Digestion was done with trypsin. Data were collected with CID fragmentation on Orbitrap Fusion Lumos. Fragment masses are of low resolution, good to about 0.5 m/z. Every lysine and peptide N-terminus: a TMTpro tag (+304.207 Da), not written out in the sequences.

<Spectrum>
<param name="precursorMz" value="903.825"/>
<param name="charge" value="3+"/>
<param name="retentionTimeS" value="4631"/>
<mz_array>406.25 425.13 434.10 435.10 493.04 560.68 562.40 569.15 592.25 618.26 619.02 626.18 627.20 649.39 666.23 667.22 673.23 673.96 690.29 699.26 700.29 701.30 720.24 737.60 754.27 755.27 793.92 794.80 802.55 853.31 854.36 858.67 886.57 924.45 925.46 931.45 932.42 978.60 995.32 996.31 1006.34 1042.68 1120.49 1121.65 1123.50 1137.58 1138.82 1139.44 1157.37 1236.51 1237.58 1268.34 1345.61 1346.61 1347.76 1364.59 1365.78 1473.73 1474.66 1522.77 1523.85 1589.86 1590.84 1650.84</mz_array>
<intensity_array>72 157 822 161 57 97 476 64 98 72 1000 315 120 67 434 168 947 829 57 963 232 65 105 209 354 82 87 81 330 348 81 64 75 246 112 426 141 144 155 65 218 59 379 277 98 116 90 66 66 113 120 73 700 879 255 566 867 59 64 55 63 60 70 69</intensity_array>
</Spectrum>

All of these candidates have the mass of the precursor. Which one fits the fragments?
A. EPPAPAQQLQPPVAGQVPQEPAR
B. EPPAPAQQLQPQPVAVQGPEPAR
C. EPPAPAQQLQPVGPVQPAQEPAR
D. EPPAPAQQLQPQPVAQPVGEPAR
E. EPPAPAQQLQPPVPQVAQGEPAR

B
Series b and y, matched ions: 14 for A, 21 for B, 13 for C, 18 for D and 13 for E.

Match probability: 0.99
Matched peaks:
ion	m/z
a1	406.25
b1	434.10
b1 13C	435.10
y11++	560.68
b8++	562.40
y5	569.15
y6	626.18
y6 13C	627.20
y13++	673.23
b4	699.26
b4 13C	700.29
y14++	737.60
y7	754.27
y7 13C	755.27
y15++	793.92
y8	853.31
y8 13C	854.36
y9	924.45
y9 13C	925.46
b16++	978.60
b7	995.32
b7 13C	996.31
y19++ or y10-NH3	1006.34
b17++	1042.68
y11	1120.49
y11 13C	1121.65
b8	1123.50
b9	1236.51
b22++	1268.34
y13	1345.61
b10-H2O	1346.61
b10-H2O 13C	1347.76
b10	1364.59
y14	1473.73
y14 13C	1474.66
b12	1589.86
b12 13C	1590.84